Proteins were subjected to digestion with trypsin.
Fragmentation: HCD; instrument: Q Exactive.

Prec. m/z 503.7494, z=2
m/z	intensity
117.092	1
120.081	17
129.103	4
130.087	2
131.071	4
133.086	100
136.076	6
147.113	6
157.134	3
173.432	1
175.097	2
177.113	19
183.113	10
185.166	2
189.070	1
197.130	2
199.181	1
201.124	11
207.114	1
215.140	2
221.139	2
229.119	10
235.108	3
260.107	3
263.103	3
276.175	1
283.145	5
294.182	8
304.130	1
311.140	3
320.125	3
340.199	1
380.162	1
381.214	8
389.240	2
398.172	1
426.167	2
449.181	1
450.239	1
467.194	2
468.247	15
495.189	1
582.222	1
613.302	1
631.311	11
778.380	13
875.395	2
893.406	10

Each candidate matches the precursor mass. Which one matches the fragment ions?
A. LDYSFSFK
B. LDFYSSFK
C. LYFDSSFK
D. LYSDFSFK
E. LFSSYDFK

LDFYSSFK, candidate B. Count of matched b and y ions: 6 for A, 8 for B, 5 for C, 4 for D and 3 for E.

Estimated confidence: almost certain, 99%
Assignments: 147.113 -> y1 | 294.182 -> y2 | 381.214 -> y3 | 468.247 -> y4 | 631.311 -> y5 | 778.380 -> y6 | 893.406 -> y7 | 229.119 -> b2 | 129.103 -> y1-H2O | 130.087 -> y1-NH3 | 450.239 -> y4-H2O | 613.302 -> y5-H2O | 875.395 -> y7-H2O | 201.124 -> a2 | 380.162 -> int FYS-H2O | 398.172 -> int FYS | 426.167 -> int DFY | 120.081 -> F immonium | 136.076 -> Y immonium